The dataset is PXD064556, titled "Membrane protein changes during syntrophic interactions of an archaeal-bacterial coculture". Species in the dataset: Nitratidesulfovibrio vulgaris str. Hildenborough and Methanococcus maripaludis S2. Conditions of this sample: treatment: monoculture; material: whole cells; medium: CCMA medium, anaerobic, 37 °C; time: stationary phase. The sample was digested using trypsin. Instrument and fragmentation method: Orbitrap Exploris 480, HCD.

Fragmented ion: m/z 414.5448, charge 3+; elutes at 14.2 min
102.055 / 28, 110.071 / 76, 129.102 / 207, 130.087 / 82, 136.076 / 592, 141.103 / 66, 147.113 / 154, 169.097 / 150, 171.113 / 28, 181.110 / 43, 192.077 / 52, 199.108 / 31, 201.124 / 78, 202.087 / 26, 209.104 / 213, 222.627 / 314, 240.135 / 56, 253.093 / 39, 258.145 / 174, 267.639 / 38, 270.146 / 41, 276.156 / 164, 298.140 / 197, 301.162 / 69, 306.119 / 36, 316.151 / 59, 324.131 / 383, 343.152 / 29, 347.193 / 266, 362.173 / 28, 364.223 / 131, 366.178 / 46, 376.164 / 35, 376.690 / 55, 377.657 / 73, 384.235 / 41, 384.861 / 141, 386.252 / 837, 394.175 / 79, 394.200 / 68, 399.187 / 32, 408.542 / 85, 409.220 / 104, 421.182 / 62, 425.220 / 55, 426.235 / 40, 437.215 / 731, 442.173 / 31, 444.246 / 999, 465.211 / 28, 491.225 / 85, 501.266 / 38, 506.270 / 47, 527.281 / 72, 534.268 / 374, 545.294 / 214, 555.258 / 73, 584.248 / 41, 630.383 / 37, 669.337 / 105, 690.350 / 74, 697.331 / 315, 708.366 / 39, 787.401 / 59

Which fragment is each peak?
y(1) 147.11 | y(2) 276.16 | y(3) 347.19 | y(4) 444.25 | y(4)²⁺ 222.63 | y(5) 545.29 | b(2) 209.10 | b(3) 324.13 | b(4) 437.22 | b(5) 534.27 | b(5)²⁺ 267.64 | b(6) 697.33 | y(1)-H2O 129.10 | y(1)-NH3 130.09 | y(2)-H2O 258.15 | y(4)-H2O 426.24 | y(5)-H2O 527.28 | y(6)-H2O 690.35 | y(7)-H2O 787.40 | y(7)-H2O²⁺ 394.20 | b(3)-H2O 306.12 | a(2) 181.11 | a(4) 409.22 | a(5) 506.27 | a(6) 669.34 | precursor-H2O³⁺ 408.54 | PA-CO internal 141.10 | PA internal 169.10 | TP-CO internal 171.11 | TP internal 199.11 | HD internal 253.09 | TPA internal 270.15 | PAE internal 298.14 | PYT internal 362.17 | HDL internal 366.18 | TPAE internal 399.19 | immonium E 102.06 | immonium H 110.07 | immonium Y 136.08

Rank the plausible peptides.
AHDLPYTPAEK
Match confidence: secure, 99%

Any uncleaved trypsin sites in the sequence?
None.

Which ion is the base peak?
m/z 444.246 is assigned as y(4), that is, the last 4 residues (PAEK), charge 1+.

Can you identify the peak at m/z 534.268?
Peak m/z 534.268 -> b(5): the first 5 residues (AHDLP), charge 1+.

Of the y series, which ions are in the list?
y1, y2, y3, y4 and y5.